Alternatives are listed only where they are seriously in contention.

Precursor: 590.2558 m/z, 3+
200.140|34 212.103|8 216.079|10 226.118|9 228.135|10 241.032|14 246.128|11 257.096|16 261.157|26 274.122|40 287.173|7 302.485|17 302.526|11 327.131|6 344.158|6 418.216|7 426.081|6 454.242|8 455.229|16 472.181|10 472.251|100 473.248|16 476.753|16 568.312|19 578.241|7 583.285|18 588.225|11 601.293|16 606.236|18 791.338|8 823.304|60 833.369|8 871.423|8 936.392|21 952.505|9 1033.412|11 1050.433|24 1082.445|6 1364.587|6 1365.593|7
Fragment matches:
| m/z | ion |
|---|---|
| 261.157 | y2 +NK |
| 472.251 | y4 +PN |
| 601.293 | y5 +E |
| 823.304 | y6 +C(cys) |
| 936.392 | y7 +L |
| 1050.433 | y8 +N |
| 1364.587 | y12 |
| 274.122 | b2 +LC(cam) |
| 606.236 | b6 |
| 833.369 | b8 +LN |
| 454.242 | y4-H2O |
| 455.229 | y4-NH3 |
| 583.285 | y5-H2O |
| 1033.412 | y8-NH3 |
| 588.225 | b6-H2O |
| 246.128 | a2 |
| 578.241 | a6 |
| 200.140 | internal LN-CO |
| 212.103 | internal PN |
| 228.135 | internal LN |
| 1365.593 | y12 M+1 |
Top hit: LC(cam)MGSGLNLC(cys)EPNNK
Probability correct: 90%
Modified residues: carbamidomethylation on C2 and cysteinylation on C10
Calculated mass: 1767.7412 Da
Intensity explained: 70%
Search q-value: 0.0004
Protein match: Serotransferrin (TF, P02787)
Observed mass: 1767.746 Da
Order taken from the database: L1-C2, G4-G6, P12-N13, N14-K15

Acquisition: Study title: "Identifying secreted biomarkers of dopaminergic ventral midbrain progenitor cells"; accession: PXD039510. Taxon: Homo sapiens. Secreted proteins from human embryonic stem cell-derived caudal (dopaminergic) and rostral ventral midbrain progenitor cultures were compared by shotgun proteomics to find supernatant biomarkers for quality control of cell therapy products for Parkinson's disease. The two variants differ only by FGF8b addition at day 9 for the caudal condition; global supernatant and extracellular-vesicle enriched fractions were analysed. Sample conditions: method: label-free LC-MS/MS, Q Exactive HF-X. Digestion enzyme: trypsin. Spectra were acquired by HCD fragmentation.